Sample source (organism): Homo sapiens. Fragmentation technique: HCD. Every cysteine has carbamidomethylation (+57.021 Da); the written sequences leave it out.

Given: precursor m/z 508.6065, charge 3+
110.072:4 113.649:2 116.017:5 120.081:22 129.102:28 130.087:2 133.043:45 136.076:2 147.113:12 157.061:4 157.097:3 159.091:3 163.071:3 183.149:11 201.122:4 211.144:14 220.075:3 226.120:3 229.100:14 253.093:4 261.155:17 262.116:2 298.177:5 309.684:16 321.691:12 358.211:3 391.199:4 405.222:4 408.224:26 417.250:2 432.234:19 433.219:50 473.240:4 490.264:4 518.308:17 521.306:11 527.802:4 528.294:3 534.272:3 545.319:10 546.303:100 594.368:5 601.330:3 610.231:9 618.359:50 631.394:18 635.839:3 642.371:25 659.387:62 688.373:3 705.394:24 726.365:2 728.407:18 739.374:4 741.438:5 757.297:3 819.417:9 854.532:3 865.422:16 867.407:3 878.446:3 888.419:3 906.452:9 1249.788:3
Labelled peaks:
y1	147.11
y2	261.16
y3	408.22
y4	521.31
y5	618.36
y5^2	309.68
y6	705.39
y7	865.42
b3	433.22
b4	546.30
b5	659.39
b6	819.42
b7	906.45
y1-H2O	129.10
y1-NH3	130.09
y3-NH3	391.20
y5-NH3	601.33
b4-H2O	528.29
a3	405.22
a4	518.31
a5	631.39
int. PL-CO	183.15
int. PL	211.14
int. FN	262.12
int. SPL	298.18
int. PLF	358.21
Imm-F	120.08
Imm-C(cam)	133.04
Suggested sequence: RFELLCSPLFNK 99%
Modifications: only the fixed ones; Chemical formula: C70H110N18O18S; Error: +0.7 ppm; Share of listed intensity explained: 74%; Bonds covered: 9 of 11; Taxon: Homo sapiens; Measured neutral mass: 1522.798 Da